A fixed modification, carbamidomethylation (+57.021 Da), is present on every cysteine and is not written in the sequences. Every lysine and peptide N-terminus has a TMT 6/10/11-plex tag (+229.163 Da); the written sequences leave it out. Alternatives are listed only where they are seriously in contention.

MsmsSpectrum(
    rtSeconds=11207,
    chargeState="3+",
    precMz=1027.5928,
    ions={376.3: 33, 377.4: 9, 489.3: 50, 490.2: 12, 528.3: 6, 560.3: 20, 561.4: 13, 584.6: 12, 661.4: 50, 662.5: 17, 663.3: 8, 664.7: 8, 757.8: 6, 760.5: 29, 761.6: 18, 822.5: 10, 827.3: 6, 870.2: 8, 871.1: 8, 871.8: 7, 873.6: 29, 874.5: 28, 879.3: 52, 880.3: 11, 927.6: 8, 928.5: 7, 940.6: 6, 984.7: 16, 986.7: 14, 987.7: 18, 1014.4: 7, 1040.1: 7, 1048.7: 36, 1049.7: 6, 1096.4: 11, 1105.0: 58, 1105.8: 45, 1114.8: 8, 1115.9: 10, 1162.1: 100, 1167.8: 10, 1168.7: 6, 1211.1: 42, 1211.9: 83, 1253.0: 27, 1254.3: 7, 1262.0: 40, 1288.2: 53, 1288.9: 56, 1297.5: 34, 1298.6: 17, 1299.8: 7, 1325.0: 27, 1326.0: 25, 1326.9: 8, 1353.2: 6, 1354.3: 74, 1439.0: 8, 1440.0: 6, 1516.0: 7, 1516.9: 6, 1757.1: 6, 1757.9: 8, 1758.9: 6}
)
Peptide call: HAFEIINLMTDQNPIQILVTAIK (very strong)
Matched intensity: 46%
Organism: Paratrimastix pyriformis
Measured neutral mass: 3079.757 Da
Stretches of unproven order: H1-I6, N7-L8, M9-D11
Peaks accounted for: y(1) 376.3; y(1) iso1 377.4; y(2) 489.3; y(2) iso1 490.2; y(3) 560.3; b(8)++ 584.6; y(4) 661.4; y(4) iso1 662.5; b(11)++ 757.8; y(5) 760.5; y(5) iso1 761.6; b(13)-H2O++ 870.2; y(6) 873.6; b(13)++ 879.3; b(14)++ 927.6; b(6) 940.6; y(7) 986.7; b(17)++ 1105.0; y(8) 1114.8; b(8) 1167.8; b(8) iso1 1168.7; b(19)++ 1211.1; b(21)-H2O++ or b(21)-NH3++ 1288.2; y(10) 1325.0; y(10) iso1 1326.0; b(22)++ 1353.2; y(11) 1439.0; y(11) iso1 1440.0; b(13) 1757.1; b(13) iso1 1757.9

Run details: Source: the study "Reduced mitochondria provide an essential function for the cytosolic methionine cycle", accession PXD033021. Origin (species): Paratrimastix pyriformis. The sample: material: cells; tmt channels: differential centrifugation subcellular fractions (LOPIT). Digestion enzyme: trypsin. The mass spectrometer used was Orbitrap Fusion, with CID as the fragmentation method. Fragments were measured at unit resolution, so match them within 0.5 m/z.